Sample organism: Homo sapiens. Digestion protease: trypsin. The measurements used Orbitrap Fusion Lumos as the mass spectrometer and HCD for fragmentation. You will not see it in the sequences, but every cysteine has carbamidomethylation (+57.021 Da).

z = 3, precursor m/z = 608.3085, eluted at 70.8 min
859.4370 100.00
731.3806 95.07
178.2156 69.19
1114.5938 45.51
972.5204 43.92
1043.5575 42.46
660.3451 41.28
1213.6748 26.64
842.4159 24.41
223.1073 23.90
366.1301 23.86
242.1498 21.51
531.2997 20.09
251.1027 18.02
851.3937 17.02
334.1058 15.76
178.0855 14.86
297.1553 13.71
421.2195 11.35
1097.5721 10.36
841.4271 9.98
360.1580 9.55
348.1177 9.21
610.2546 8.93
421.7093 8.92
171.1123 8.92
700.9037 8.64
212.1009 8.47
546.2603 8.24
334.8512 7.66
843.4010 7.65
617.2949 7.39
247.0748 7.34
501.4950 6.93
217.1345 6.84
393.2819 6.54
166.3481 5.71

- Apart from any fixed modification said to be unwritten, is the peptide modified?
  Yes. On the peptide: a diglycine remnant of ubiquitin on K13.

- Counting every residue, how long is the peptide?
  Peptide length = 15 residues.

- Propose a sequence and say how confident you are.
  YSDMIVAAIQAEK(+114.04)NR
Estimated probability: 99%

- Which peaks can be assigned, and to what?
  internal VA (171.1123), a2+ (223.1073), internal IQ (242.1498), internal DM (247.0748), b2+ (251.1027), internal SDM (334.1058), b3-H2O+ (348.1177), internal DMI (360.1580), b3+ (366.1301), y6-H2O++ (421.2195), y6-NH3++ (421.7093), y3+ (531.2997), b5+ (610.2546), y4+ (660.3451), y5+ (731.3806), y6-H2O+ (841.4271), y6-NH3+ (842.4159), b8+ (851.3937), y6+ (859.4370), y7+ (972.5204), y8+ (1043.5575), y9-NH3+ (1097.5721), y9+ (1114.5938), y10+ (1213.6748)

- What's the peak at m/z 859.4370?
  At m/z 859.4370 the ion is y6+, which denotes the last 6 residues (QAEKNR), charge 1+.

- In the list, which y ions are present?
  y3, y4, y5, y6, y7, y8, y9 and y10.